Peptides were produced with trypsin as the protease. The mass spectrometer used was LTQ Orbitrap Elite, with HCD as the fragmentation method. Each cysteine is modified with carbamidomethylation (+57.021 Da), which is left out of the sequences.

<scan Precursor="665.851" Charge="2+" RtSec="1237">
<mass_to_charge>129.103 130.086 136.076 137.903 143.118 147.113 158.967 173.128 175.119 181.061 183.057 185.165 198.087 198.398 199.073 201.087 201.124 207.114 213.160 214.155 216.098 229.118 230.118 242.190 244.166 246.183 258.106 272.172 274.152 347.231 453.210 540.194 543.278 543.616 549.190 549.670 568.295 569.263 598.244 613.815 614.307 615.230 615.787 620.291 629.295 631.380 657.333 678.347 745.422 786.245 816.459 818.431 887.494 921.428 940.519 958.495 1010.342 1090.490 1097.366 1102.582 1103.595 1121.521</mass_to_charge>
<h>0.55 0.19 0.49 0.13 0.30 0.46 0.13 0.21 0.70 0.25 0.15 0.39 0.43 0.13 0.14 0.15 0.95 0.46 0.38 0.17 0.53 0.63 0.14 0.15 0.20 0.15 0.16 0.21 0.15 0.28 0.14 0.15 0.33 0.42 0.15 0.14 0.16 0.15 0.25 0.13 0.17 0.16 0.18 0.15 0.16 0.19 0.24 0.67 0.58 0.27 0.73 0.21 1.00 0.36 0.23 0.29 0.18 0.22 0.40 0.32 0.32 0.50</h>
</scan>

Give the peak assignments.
{"y1 +K": 147.113, "y2 +V": 246.183, "y3 +T": 347.231, "y6 +GQV": 631.380, "y7 +N": 745.422, "y8 +A": 816.459, "y9 +A": 887.494, "y11 +SQ": 1102.582, "b2 +DL": 229.118, "y1-H2O": 129.103, "y1-NH3": 130.086, "y11-NH3^2+": 543.278, "b6-NH3": 569.263, "a2": 201.124, "precursor-NH3^2+": 657.333}

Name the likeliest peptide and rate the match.
DLSQAANGQVTVK (confidence 99%)